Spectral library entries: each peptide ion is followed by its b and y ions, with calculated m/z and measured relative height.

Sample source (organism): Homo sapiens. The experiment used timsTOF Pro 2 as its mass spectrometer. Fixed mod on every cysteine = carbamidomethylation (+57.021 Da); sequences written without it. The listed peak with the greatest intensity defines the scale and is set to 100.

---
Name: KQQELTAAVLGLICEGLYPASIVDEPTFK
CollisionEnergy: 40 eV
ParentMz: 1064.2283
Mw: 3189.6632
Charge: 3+
productMz: [492.282,514.262,541.814,570.325,602.316,621.324,626.867,627.346,683.409,683.848,728.394,736.351,763.424,799.431,827.945,835.420,856.456,870.468,912.998,913.438,948.504,969.536,994.530,1026.521,1035.536,1043.056,1055.032,1078.575,1082.620,1111.574,1122.091,1139.642,1178.633,1196.627,1203.626,1228.167,1252.726,1285.680,1350.202,1365.810,1366.689,1522.786,1536.794]
RelativeIntensity: [27.7,46.0,11.4,57.4,42.1,68.8,55.5,52.5,40.6,71.3,40.6,47.5,58.9,67.3,45.6,34.2,35.6,88.6,35.2,45.0,66.4,27.7,68.8,72.8,37.6,47.5,64.8,75.2,4.5,40.1,40.6,38.1,76.2,39.6,100.0,47.5,28.2,43.6,57.9,20.3,27.2,33.2,9.9]
ann: ["y4","b4","b10^2+","b11^2+","y11^2+","y5","b12^2+","b5","b13^2+","y12^2+","b6","y6","b14^2+","b7","b15^2+","y7","b16^2+","b8","b17^2+","y16^2+","y8","b9","b18^2+","y18^2+","y9","b19^2+","y19^2+","b20^2+","b10","y20^2+","b21^2+","b11","b22^2+","y22^2+","y11","b23^2+","b12","b24^2+","b25^2+","b13","y12","b28^2+","y14"]

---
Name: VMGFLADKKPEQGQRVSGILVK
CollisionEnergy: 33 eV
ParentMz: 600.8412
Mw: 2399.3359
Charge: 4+
productMz: [246.181,288.138,359.265,529.371,544.302,592.859,701.363,705.907,769.954,834.002,891.515,927.034,936.493,983.576,1056.652,1057.110,1085.621,1087.597,1410.806]
RelativeIntensity: [100.0,42.9,35.4,50.0,68.2,54.1,34.4,51.0,72.2,43.9,65.1,5.6,22.2,62.6,11.1,45.5,53.5,35.9,55.0]
ann: ["y2","b3","y3","y5","b10^2+","y11^2+","b13^2+","y13^2+","y14^2+","y15^2+","y16^2+","y17^2+","b17^2+","y18^2+","y10","y19^2+","y20^2+","b10","y13"]

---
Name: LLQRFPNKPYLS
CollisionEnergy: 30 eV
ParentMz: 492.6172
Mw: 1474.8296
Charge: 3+
productMz: [435.253,479.250,499.301,511.335,547.827,625.338,629.359,658.404,681.880,755.456,818.441,997.594]
RelativeIntensity: [93.3,83.3,60.0,54.0,90.0,100.0,80.0,53.3,59.3,16.0,32.7,51.3]
ann: ["b7^2+","y4","b8^2+","b4","b9^2+","y10^2+","b10^2+","b5","y11^2+","b6","y7","b8"]

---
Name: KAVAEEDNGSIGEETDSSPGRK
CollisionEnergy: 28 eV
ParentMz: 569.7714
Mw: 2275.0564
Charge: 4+
productMz: [457.288,488.738,499.287,544.320,553.260,581.770,628.330,631.352,743.357,746.379,1001.453,1162.533]
RelativeIntensity: [71.0,63.9,100.0,54.4,23.1,79.3,66.8,24.9,50.3,52.1,24.3,70.4]
ann: ["y4","y9^2+","b5","y5","y10^2+","y11^2+","b6","y6","b7","y7","b10","y11"]

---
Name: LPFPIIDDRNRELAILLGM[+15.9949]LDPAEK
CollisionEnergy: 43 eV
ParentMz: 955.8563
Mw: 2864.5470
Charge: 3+
productMz: [358.213,551.794,825.952,882.494,989.497,1102.581,1181.631,1215.665,1254.678]
RelativeIntensity: [79.3,87.6,100.0,38.8,78.5,99.2,18.2,85.9,71.1]
ann: ["b3","y10^2+","b14^2+","b15^2+","y9","y10","b10","y11","y22^2+"]

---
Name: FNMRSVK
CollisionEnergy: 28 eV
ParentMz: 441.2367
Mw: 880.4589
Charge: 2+
productMz: [262.119,333.213,489.314,549.260,620.355,636.292,734.398,735.361]
RelativeIntensity: [67.0,100.0,25.5,71.7,57.6,50.0,97.2,95.3]
ann: ["b2","y3","y4","b4","y5","b5","y6","b6"]

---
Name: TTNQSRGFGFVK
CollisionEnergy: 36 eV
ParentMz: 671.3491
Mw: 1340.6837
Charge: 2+
productMz: [393.250,445.204,450.271,597.340,654.361,688.337,745.359,810.462,892.427,897.494,949.449,1025.553,1096.517,1139.596,1195.585]
RelativeIntensity: [96.1,59.5,62.1,48.4,100.0,62.1,81.1,46.4,39.2,33.3,60.1,34.0,66.0,68.0,65.4]
ann: ["y3","b4","y4","y5","y6","b6","b7","y7","b8","y8","b9","y9","b10","y10","b11"]

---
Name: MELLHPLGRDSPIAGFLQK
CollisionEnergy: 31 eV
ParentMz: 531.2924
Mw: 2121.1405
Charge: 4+
productMz: [275.171,374.174,388.255,592.345,624.317,625.322,663.382,673.848,701.396,730.390,749.922,776.466,794.419,818.452,834.454,873.519]
RelativeIntensity: [100.0,72.5,60.5,45.5,36.5,100.0,44.9,61.7,97.6,62.3,85.0,26.3,44.9,13.2,41.9,34.7]
ann: ["y2","b3","y3","y5","b5","b11^2+","y6","b12^2+","y13^2+","b13^2+","y14^2+","y7","b15^2+","y15^2+","b7","y8"]